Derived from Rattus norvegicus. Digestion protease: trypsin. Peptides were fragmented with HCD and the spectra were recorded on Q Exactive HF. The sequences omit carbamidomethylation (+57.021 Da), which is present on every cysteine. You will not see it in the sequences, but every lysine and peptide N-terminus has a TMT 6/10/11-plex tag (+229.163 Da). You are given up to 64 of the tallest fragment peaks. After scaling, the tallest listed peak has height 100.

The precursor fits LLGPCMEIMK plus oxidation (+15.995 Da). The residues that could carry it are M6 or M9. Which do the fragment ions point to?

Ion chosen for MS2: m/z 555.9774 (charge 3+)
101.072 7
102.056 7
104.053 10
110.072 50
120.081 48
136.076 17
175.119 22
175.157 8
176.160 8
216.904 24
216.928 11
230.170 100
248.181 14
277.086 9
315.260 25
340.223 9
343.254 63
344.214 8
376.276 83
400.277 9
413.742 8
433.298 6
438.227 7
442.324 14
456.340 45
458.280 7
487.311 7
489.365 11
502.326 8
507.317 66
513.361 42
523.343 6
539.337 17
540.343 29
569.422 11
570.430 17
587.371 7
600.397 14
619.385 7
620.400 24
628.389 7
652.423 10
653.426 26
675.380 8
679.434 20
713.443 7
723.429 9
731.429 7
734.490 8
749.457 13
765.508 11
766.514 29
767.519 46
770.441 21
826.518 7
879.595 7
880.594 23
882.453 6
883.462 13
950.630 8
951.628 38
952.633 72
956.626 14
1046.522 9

A modification at M6 accounts for y2 at 507.317, y3 at 620.400 and b7 at 1046.522, whereas one at M9 does not. The modification is placed on M6, which gives LLGPCM(+15.99)EIMK.

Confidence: firm
Ion assignments:
E immonium 102.056
M immonium 104.053
intact tag 230.170
a1 315.260
b1 343.254
y1 376.276
b2 456.340
y2 507.317
b3 513.361
y3 620.400
y4-H2O 731.429
b5 770.441
b7 1046.522